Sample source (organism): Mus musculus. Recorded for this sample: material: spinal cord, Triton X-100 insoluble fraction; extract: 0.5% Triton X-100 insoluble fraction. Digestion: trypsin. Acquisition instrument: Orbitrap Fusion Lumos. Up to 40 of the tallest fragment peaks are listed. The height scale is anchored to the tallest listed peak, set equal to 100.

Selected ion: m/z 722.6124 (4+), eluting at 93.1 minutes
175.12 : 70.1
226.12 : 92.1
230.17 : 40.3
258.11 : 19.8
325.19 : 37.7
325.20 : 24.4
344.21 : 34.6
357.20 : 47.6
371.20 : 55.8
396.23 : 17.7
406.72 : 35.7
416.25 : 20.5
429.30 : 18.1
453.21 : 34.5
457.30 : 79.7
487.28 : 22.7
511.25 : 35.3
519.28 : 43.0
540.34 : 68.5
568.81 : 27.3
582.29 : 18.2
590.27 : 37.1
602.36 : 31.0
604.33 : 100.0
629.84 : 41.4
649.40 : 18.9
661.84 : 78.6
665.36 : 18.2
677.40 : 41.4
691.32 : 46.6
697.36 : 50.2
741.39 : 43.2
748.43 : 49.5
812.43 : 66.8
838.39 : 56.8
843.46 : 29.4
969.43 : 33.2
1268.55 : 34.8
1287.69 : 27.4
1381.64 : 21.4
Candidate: (+229.16)-NLM(+15.99)HAPQVADAILGNQMFTHYDR (confidence 0.99)
Modified residues: a TMT 6/10/11-plex tag on the N-terminus and oxidation on M3 | Molecular formula: C123[13C]4H196N35[15N]O37S2 | Calculated monoisotopic mass: 2886.4108 Da | Precursor error: +3.4 ppm | Measured neutral mass: 2886.420 Da
Peaks accounted for:
ion	m/z
y1+	175.12
y3+	453.21
y4+	590.27
y5+	691.32
y6+	838.39
y7+	969.43
y10+	1268.55
y11+	1381.64
b1+	344.21
b2+	457.30
b3+	604.33
b4+	741.39
b4++	371.20
b5+	812.43
b5++	406.72
b7++	519.28
b8++	568.81
b10++	661.84
b11++	697.36
b3-CH4SO+	540.34
b4-CH4SO+	677.40
b5-CH4SO+	748.43
a2+	429.30
int. PQ	226.12
int. ADA	258.11
int. PQV	325.19
int. APQV	396.23
int. PQVAD	511.25
int. PQVADA	582.29
tag ion	230.17